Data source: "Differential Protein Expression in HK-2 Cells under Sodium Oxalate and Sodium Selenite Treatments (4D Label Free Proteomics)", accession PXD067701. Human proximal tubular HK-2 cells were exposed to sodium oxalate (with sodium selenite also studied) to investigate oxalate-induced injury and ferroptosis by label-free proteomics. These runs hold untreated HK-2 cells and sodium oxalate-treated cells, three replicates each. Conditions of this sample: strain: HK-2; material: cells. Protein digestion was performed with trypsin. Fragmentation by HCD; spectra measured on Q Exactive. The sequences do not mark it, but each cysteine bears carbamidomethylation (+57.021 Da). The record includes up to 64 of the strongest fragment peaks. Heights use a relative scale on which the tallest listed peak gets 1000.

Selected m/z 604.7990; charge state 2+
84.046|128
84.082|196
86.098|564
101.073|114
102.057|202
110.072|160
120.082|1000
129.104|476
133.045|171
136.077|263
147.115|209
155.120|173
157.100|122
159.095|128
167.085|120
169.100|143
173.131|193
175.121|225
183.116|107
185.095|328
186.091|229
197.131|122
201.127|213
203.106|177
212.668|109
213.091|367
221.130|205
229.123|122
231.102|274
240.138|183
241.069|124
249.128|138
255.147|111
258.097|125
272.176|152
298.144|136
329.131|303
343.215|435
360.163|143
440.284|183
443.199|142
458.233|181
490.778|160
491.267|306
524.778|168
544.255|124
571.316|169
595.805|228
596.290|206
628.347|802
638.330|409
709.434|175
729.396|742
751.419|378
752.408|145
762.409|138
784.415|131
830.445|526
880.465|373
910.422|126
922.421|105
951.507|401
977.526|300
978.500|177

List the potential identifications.
CPAELFTNTR 99%

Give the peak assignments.
m/z 84.046: immonium E-H2O
m/z 86.098: immonium L/I
m/z 102.057: immonium E
m/z 120.082: immonium F
m/z 133.045: a1
m/z 175.121: y1
m/z 258.097: b2
m/z 298.144: PAE internal
m/z 329.131: b3
m/z 491.267: y4
m/z 524.778: y9²⁺
m/z 596.290: precursor-NH3²⁺
m/z 638.330: y5
m/z 751.419: y6
m/z 880.465: y7
m/z 951.507: y8

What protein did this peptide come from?
Luc7-like protein 3 (LUC7L3, O95232), residues 43 to 52.

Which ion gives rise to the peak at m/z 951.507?
m/z 951.507 is y8: the last 8 residues (AELFTNTR), charge 1+.

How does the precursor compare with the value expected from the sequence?
Calculated m/z 604.7901 implies an error of +14.8 ppm.

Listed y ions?
y1, y4, y5, y6, y7, y8 and y9.